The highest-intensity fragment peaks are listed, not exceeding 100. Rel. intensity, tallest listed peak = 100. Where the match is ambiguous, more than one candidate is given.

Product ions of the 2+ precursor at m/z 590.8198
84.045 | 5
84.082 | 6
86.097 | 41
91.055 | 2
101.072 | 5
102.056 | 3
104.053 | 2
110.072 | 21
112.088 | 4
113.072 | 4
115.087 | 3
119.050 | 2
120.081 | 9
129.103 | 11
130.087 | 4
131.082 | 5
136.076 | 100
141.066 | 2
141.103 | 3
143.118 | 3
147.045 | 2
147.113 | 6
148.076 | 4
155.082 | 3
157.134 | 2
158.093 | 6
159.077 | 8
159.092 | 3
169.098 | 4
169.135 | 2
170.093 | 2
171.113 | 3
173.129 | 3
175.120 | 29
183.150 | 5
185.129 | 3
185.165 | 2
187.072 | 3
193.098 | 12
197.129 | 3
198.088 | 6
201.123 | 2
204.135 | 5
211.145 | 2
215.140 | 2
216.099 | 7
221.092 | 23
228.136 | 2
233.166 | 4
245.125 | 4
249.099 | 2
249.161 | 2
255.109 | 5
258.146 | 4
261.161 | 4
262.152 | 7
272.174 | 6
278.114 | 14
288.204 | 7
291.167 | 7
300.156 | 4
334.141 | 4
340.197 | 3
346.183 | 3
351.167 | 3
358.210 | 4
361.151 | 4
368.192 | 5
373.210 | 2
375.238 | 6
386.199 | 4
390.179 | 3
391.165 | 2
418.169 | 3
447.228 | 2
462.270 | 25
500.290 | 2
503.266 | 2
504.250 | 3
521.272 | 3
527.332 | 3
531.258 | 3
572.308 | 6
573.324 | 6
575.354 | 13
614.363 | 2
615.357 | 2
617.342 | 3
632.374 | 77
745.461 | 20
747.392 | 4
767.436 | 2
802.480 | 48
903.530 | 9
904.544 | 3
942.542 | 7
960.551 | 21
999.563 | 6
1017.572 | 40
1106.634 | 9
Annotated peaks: 175.120 = y_1; 262.152 = y_2; 375.238 = y_3; 462.270 = y_4; 575.354 = y_5; 632.374 = y_6; 745.461 = y_7; 802.480 = y_8; 903.530 = y_9; 960.551 = y_10; 1017.572 = y_11; 221.092 = b_2; 278.114 = b_3; 158.093 = y_1-NH3; 245.125 = y_2-NH3; 358.210 = y_3-NH3; 614.363 = y_6-H2O; 942.542 = y_10-H2O; 999.563 = y_11-H2O; 500.290 = y_11-H2O 2+; 361.151 = b_4-H2O; 418.169 = b_5-H2O; 531.258 = b_6-H2O; 193.098 = a_2; 131.082 = int(GT-CO); 141.066 = int(GT-H2O); 143.118 = int(GL-CO); 159.077 = int(GT); 171.113 = int(GL); 173.129 = int(LS-CO); 198.088 = int(GGT-H2O); 201.123 = int(LS); 216.099 = int(GGT); 228.136 = int(GLG); 258.146 = int(GLS); 86.097 = imm. L/I; 112.088 = imm. R-NH3; 136.076 = imm. Y
Shortlist: {"YGGTGLGLSISR": "99%"}
PTMs: none | Calculated mass: 1179.6248 Da | Intensity explained: 70% | Backbone bonds with an ion: 11 of 11 | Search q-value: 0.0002 | Precursor neutral mass: 1179.625 Da | Residues whose order the peaks leave open: none

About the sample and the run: The material is from Streptomyces rimosus subsp. rimosus. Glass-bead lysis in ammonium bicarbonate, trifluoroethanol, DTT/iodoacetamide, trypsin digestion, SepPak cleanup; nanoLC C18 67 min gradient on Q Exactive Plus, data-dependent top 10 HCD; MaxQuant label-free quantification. Recorded for this sample: material: cells. Proteins were subjected to digestion with trypsin. Charge deconvolution was applied to those fragments whose charge was readable.